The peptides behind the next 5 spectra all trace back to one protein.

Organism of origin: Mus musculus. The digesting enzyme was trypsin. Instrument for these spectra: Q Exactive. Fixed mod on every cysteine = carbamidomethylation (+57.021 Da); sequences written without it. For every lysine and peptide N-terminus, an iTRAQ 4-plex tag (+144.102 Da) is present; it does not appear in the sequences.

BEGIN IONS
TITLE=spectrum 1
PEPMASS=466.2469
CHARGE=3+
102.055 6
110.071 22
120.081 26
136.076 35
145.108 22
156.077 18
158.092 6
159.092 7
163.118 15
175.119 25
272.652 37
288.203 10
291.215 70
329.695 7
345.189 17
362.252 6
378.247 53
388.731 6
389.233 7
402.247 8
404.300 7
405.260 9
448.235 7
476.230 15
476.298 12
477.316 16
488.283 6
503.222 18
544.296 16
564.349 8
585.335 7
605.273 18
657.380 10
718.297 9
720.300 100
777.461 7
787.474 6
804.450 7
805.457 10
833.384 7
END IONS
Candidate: AEMEDLVSSK (confidence 95%)
Identified fragments:
- 102.055: Imm-E
- 145.108: cleaved tag
- 291.215: y_1
- 345.189: b_2
- 378.247: y_2
- 448.235: a_3
- 476.230: b_3
- 564.349: y_4
- 605.273: b_4
- 720.300: b_5
- 833.384: b_6

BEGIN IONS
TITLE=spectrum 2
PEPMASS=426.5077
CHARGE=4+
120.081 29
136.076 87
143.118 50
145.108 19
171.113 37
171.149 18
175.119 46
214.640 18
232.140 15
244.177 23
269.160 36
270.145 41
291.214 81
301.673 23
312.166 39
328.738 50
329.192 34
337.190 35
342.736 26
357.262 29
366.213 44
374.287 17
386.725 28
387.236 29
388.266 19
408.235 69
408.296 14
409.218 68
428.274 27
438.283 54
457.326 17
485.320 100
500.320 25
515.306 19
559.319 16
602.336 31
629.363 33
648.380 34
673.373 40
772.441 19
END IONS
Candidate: VIQYLAVVASSHK (confidence 99%)
Identified fragments:
- 136.076: Imm-Y
- 143.118: int AV-CO
- 145.108: cleaved tag
- 171.113: int AV
- 214.640: y_2++
- 244.177: b_1
- 291.214: y_1
- 301.673: y_4++
- 337.190: y_5++
- 357.262: b_2
- 386.725: y_6++
- 428.274: y_2
- 457.326: a_3
- 485.320: b_3
- 515.306: y_3
- 602.336: y_4
- 648.380: b_4
- 673.373: y_5
- 772.441: y_6

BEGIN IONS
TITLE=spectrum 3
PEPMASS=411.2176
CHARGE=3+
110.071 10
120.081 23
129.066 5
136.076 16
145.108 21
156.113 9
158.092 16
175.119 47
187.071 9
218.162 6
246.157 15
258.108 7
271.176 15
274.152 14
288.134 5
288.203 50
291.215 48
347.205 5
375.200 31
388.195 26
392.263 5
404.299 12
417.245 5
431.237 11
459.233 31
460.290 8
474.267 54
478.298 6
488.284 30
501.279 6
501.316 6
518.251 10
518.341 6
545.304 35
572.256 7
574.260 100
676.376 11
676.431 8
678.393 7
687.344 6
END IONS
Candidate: ENADLAGELR (confidence 99%)
Identified fragments:
- 129.066: int AG
- 145.108: cleaved tag
- 158.092: y_1-NH3
- 175.119: y_1
- 187.071: int AD
- 246.157: a_1
- 258.108: int AGE
- 271.176: y_2-NH3
- 274.152: b_1
- 288.203: y_2
- 388.195: b_2
- 417.245: y_3
- 431.237: a_3
- 459.233: b_3
- 474.267: y_4
- 545.304: y_5
- 574.260: b_4
- 687.344: b_5

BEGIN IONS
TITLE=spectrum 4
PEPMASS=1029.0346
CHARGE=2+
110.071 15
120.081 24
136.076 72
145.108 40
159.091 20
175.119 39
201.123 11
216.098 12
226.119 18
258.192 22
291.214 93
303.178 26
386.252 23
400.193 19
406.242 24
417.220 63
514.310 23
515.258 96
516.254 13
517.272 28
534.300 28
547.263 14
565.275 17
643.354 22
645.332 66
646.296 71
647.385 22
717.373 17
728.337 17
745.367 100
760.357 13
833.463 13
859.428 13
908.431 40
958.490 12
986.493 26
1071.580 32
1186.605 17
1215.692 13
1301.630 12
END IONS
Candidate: LQQELDDLVVDLDNQR (confidence 99%)
Identified fragments:
- 145.108: cleaved tag
- 175.119: y_1
- 258.192: b_1
- 303.178: y_2
- 386.252: b_2
- 400.193: y_3-NH3
- 417.220: y_3
- 514.310: b_3
- 643.354: b_4
- 645.332: y_5
- 760.357: y_6
- 859.428: y_7
- 958.490: y_8
- 986.493: b_7
- 1071.580: y_9
- 1186.605: y_10
- 1301.630: y_11

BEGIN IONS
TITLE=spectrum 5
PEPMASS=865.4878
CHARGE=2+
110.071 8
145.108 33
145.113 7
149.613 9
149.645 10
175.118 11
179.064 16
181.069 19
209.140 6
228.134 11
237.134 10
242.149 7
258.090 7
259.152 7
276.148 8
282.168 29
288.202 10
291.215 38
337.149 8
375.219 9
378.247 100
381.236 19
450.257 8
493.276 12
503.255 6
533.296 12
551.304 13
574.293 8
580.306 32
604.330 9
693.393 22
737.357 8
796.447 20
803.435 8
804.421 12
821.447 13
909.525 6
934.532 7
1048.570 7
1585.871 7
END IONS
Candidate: HVSTLNIQLSDSK (confidence 99%)
Identified fragments:
- 110.071: Imm-H
- 145.108: cleaved tag
- 228.134: int LN
- 242.149: int IQ
- 282.168: b_1
- 291.215: y_1
- 378.247: y_2
- 381.236: b_2
- 450.257: b_3-H2O
- 493.276: y_3
- 551.304: b_4-H2O
- 580.306: y_4
- 693.393: y_5
- 796.447: b_6
- 803.435: y_6-H2O
- 804.421: y_6-NH3
- 821.447: y_6
- 909.525: b_7
- 934.532: y_7
- 1048.570: y_8

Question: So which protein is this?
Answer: Myosin-11 (Myh11, O08638).